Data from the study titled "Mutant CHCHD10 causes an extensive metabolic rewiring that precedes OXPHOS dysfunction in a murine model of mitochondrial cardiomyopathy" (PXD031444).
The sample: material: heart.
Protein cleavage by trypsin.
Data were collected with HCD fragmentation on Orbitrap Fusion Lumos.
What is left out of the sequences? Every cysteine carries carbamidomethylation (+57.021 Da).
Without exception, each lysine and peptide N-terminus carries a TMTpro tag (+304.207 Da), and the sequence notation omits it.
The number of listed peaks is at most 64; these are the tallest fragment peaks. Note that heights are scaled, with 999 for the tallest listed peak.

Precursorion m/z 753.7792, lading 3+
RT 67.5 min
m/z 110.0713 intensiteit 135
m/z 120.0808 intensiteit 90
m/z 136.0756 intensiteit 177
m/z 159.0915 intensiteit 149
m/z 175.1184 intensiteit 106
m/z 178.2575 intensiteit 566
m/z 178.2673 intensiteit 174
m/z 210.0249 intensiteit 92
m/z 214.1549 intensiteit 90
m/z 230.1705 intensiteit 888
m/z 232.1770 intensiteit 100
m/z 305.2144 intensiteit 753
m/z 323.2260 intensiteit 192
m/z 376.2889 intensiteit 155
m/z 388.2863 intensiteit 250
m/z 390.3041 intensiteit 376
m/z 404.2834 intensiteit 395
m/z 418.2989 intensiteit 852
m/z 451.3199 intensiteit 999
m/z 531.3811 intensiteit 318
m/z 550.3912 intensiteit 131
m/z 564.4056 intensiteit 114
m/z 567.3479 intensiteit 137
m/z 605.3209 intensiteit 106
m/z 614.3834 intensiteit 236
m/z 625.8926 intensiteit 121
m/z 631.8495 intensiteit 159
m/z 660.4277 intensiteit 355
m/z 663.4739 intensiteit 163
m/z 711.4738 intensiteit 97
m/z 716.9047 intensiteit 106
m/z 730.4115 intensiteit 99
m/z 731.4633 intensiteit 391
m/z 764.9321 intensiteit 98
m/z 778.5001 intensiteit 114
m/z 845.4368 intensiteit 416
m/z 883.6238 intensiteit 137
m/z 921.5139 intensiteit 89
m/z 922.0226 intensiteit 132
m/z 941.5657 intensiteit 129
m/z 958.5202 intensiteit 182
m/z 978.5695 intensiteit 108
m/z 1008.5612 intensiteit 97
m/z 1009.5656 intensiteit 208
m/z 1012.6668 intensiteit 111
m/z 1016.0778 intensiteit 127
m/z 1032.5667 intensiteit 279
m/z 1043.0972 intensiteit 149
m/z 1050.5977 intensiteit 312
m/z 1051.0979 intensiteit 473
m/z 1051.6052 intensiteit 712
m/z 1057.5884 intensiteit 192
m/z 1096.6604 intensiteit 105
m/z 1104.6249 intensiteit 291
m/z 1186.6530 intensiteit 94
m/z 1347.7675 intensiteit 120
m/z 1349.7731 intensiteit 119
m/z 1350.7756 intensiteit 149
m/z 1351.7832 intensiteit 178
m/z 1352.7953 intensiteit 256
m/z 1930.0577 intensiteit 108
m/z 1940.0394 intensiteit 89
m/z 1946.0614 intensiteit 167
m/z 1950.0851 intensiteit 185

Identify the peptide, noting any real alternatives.
ILEAWDTNEKK
Probability: 99%

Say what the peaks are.
451.3199 y1; 418.2989 b1; 305.2144 intact tag; 731.4633 b4; 390.3041 a1; 660.4277 b3; 531.3811 b2; 1032.5667 b6; 614.3834 y5++; 159.0915 imm W; 883.6238 y2; 922.0226 y10++ iso1; 1012.6668 y3; 764.9321 y7++; 921.5139 y10++
Apparently also in the isolation window: VYYDLVK, charge 2, m/z 754.46; its peaks: 550.3912 y2; 567.3479 b2; 663.4739 y3; 730.4115 b3; 778.5001 y4; 845.4368 b4; 941.5657 y5; 958.5202 b5; 1057.5884 b6; 1104.6249 y6